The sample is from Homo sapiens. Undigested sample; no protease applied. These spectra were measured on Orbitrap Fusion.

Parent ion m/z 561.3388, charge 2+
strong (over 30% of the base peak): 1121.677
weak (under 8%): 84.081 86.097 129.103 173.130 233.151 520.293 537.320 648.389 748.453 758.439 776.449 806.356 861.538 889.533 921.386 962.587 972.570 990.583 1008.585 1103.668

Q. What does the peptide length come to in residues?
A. Peptide length = 9 residues.

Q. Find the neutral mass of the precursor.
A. Applying (m/z − 1.00728) × 2 yields 1120.663 Da.

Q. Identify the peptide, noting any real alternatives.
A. RLYSKQITI
Confidence: 0.99

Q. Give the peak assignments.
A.
mz,ion
84.081,imm. K-NH3
86.097,imm. L/I
233.151,y(2)
520.293,b(4)
648.389,b(5)
748.453,a(6)
758.439,b(6)-H2O
776.449,b(6)
861.538,a(7)
889.533,b(7)
962.587,a(8)
972.570,b(8)-H2O
990.583,b(8)
1121.677,p

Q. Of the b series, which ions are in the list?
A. b4, b5, b6, b7 and b8.

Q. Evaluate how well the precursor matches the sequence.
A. Since the calculated m/z is 561.3375, the error works out to +2.3 ppm.

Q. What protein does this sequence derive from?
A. Mitogen-activated protein kinase kinase kinase 4 (MAP3K4, Q9Y6R4), residues 1441 to 1449.